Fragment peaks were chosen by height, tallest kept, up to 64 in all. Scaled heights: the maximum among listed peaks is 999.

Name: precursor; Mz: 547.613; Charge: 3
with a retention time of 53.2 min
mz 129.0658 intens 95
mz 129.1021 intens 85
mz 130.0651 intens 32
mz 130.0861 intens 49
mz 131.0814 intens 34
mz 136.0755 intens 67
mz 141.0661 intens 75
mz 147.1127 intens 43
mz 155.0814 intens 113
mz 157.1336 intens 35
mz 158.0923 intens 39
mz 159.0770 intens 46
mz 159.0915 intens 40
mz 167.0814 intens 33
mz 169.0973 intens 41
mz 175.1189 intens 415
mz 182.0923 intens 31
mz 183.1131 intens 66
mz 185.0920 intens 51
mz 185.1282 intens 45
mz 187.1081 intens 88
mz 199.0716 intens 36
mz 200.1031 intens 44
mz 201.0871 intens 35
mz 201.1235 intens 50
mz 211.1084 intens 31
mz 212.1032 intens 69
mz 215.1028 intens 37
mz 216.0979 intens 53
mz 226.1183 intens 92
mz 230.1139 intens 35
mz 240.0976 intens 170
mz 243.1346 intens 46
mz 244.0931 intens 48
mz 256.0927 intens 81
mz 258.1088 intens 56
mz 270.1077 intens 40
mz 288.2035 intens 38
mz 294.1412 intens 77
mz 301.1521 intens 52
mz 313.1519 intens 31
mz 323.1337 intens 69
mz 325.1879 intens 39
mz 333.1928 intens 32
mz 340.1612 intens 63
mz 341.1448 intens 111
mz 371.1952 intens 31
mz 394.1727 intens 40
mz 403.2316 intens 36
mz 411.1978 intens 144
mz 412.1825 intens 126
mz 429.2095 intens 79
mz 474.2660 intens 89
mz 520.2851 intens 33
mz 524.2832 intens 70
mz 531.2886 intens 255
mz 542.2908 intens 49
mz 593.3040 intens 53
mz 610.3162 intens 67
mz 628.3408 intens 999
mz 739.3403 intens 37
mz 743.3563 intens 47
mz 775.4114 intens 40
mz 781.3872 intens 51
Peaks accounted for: 175.1189 is y1 +R; 403.2316 is y3 +LD; 474.2660 is y4 +A; 531.2886 is y5 +G; 628.3408 is y6 +P; 200.1031 is b2 +QA; 429.2095 is b5 +SAA; 542.2908 is b6 +I; 158.0923 is y1-NH3; 182.0923 is b2-H2O; 270.1077 is b3-NH3; 340.1612 is b4-H2O; 341.1448 is b4-NH3; 411.1978 is b5-H2O; 412.1825 is b5-NH3; 524.2832 is b6-H2O; 781.3872 is b8-H2O; 129.0658 is int(GA); 131.0814 is int(AS-CO); 141.0661 is int(AS-H2O); 155.0814 is int(PG); 157.1336 is int(AI-CO); 159.0770 is int(AS); 185.1282 is int(AI); 187.1081 is int(VD-CO); 212.1032 is int(ASA-H2O); 215.1028 is int(VD); 226.1183 is int(PGA); 230.1139 is int(ASA); 240.0976 is int(EQ-H2O); 243.1346 is int(IE); 258.1088 is int(EQ); 301.1521 is int(ASAA); 371.1952 is int(IEQ)
Possible peptides:
1. QASAAIEQVDPGALDR [99%]
Explained intensity: 72% | Backbone bonds with an ion: 8 of 15 | Species: Priestia megaterium | Measured neutral mass: 1639.817 Da | Stretches of unproven order: Q1-A2, S3-A5, E7-D10, L14-D15

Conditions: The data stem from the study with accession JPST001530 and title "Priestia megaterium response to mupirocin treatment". The sample was obtained from Priestia megaterium NBRC 15308 = ATCC 14581. Proteomic analysis of Priestia megaterium cells on a Q Exactive mass spectrometer. Proteolysis was carried out with trypsin. Tandem mass spectra were obtained on Q Exactive.